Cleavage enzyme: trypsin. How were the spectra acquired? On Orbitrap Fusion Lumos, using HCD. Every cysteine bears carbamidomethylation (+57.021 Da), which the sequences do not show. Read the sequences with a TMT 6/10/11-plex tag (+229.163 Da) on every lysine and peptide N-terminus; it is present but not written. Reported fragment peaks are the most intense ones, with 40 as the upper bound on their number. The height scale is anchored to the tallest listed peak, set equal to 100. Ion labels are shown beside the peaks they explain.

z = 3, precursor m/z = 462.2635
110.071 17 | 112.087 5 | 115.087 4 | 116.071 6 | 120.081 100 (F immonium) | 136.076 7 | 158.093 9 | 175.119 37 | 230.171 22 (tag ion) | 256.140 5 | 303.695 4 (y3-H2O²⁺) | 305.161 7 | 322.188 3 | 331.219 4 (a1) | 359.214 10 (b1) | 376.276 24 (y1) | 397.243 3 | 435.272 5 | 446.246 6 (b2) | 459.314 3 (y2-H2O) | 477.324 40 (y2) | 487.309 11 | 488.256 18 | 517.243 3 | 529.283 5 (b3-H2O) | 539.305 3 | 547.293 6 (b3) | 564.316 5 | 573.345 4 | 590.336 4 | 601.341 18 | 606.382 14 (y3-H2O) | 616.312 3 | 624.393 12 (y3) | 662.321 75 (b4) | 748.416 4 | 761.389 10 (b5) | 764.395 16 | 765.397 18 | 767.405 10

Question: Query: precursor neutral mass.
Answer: 1383.769 Da, where the mass equals 3 times (m/z − 1.00728).

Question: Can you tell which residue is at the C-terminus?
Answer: It is lysine (K).

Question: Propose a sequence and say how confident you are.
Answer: ESTDVFTK (almost certain)

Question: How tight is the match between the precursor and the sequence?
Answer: The error is +2.5 ppm relative to the theoretical m/z of 462.2623.

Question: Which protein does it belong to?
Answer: Sulfate-binding protein (sbpA, P27366), residues 213 to 220; number of other genes with the same peptide: 1.